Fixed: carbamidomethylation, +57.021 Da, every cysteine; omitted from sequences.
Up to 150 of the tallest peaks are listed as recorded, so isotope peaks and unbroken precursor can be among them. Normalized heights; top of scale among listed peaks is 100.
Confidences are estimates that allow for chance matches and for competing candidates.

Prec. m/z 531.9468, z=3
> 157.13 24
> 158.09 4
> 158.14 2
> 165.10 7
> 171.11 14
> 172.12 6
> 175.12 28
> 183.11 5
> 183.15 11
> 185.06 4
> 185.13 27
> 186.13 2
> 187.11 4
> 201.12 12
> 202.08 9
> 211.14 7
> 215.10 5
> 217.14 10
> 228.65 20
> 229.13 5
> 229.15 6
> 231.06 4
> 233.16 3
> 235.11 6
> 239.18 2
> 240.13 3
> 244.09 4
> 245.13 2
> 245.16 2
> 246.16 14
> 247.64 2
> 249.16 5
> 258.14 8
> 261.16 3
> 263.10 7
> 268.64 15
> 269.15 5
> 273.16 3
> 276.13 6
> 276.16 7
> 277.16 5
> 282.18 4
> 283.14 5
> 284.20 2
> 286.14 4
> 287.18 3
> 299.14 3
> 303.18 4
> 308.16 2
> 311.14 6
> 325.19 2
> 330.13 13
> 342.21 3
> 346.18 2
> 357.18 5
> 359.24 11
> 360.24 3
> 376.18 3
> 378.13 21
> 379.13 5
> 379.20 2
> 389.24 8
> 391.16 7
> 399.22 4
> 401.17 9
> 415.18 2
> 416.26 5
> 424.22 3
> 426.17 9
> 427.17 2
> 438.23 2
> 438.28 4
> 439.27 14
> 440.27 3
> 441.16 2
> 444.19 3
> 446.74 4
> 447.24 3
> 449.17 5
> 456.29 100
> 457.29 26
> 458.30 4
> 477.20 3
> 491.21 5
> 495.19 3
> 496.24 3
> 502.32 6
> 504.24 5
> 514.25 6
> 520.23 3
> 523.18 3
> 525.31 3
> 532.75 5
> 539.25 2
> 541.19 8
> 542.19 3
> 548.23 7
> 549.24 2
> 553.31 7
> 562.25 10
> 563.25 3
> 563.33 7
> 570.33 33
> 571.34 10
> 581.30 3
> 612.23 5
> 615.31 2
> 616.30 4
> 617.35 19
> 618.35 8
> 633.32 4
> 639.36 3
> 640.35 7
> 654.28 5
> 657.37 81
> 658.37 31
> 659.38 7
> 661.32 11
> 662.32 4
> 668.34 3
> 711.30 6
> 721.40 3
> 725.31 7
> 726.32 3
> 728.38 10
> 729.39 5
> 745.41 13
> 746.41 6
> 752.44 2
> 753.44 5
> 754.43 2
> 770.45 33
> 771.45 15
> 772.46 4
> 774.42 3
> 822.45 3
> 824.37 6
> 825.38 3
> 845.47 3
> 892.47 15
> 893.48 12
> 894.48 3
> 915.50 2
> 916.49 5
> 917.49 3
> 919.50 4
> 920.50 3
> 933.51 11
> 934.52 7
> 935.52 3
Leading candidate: IAVDDFYLSNPIAR 99%
PTMs: none; Elemental formula: C73H112N18O22; Precursor mass error: -0.8 ppm; Explained intensity: 66%; Bonds covered: 12 of 13; Precursor neutral mass: 1592.819 Da; Residues whose order the peaks leave open: I1-A2
Interpreted peaks: y4 (456.29), y6 (657.37), y5 (570.33), y7 (770.45), y6 isotope (658.37), y1 (175.12), b2 (185.13), y4 isotope (457.29), a2 (157.13), int(DDF) (378.13), y4^2 (228.65), y7 isotope (771.45), y2 (246.16), y4-17 (439.27), int(VDD) (330.13), int(LS) (201.12), y3 (359.24), y8 (933.51), int(PI-28) (183.15), b6 (661.32), y5 isotope (571.34), int(AVDD) (401.17), int(SN) (202.08), int(DFY) (426.17), int(DDFY) (541.19), y6 2nd isotope (659.38), int(DF) (263.10), y8 isotope (934.52), y5-17 (553.31), y6-17 (640.35), int(PI) (211.14), int(FY) (311.14), int(DF-28) (235.11), y4^2 isotope (229.15), b5 (514.25), b7 (824.37), y5-17^2 (277.16), int(VD) (215.10), y2-17 (229.13), y8-17 (916.49), int(DDF) isotope (379.13), int(FY-28) (283.14), int(LS-18) (183.11), int(DD) (231.06), y1-17 (158.09), y7 2nd isotope (772.46), y4-18 (438.28), y4 2nd isotope (458.30), int(AVD) (286.14), int(VD-28) (187.11), int(PIA) (282.18), a6 (633.32), b4 (399.22), b6 isotope (662.32), int(DDFY) isotope (542.19), int(VDDF) (477.20), b7 isotope (825.38), b5-18 (496.24), int(FYL) (424.22), y6-18 (639.36), y4-17 isotope (440.27), int(SNP) (299.14), y3 isotope (360.24), y8 2nd isotope (935.52), y8-17 isotope (917.49), int(DFYL) (539.25), b3 (284.20), y7-18 (752.44), int(NPI) (325.19), a2 isotope (158.14), b2 isotope (186.13), y8-18 (915.50), int(DFY) isotope (427.17)
Likely co-fragmented peptide: GLFQDLIEK/2 at m/z 531.79, with b2 (171.11), y3 (389.24), y4 (502.32), y5 (617.35), y6 (745.41), y7 (892.47)

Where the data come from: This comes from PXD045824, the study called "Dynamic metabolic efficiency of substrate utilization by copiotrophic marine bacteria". The study's record names Alteromonas macleodii and Ruegeria pomeroyi DSS-3. Experimental condition: strain: DSS-3; material: cells; medium: acetate. The protease used was trypsin. The peptides were measured on Orbitrap Fusion.